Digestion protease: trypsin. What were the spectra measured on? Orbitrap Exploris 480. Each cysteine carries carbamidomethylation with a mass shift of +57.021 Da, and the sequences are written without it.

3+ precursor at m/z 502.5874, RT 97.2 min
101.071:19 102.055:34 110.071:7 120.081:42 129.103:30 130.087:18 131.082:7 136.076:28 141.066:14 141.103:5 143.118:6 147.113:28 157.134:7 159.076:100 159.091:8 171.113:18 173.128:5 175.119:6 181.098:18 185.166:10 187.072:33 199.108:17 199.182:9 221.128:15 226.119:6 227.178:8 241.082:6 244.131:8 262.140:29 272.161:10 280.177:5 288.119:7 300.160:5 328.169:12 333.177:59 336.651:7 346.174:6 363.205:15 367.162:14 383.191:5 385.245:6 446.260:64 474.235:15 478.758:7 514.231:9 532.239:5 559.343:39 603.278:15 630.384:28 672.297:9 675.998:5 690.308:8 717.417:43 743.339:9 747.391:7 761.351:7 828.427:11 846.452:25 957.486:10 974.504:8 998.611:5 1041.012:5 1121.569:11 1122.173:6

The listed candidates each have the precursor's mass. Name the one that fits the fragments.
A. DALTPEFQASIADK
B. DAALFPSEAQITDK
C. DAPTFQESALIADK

C, sequence DAPTFQESALIADK. Matched b and y fragment ions: 6 for A, 3 for B and 13 for C.

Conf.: 0.99
Assignments: immonium Q 101.071 | immonium E 102.055 | immonium F 120.081 | y(1)-H2O 129.103 | y(1)-NH3 130.087 | y(1) 147.113 | a(2) 159.076 | internal PT-CO 171.113 | internal PT-H2O 181.098 | b(2) 187.072 | internal PT 199.108 | y(2)-H2O 244.131 | y(2) 262.140 | internal SAL 272.161 | y(5)++ 280.177 | internal ESA 288.119 | y(3) 333.177 | internal PTF 346.174 | b(4)-H2O 367.162 | internal SALI 385.245 | y(4) 446.260 | internal PTFQ 474.235 | y(9)-H2O++ 478.758 | b(5)-H2O 514.231 | b(5) 532.239 | y(5) 559.343 | internal PTFQE 603.278 | y(6) 630.384 | internal PTFQES 690.308 | y(7) 717.417 | y(8) 846.452 | y(9)-NH3 957.486 | y(9) 974.504 | y(10) 1121.569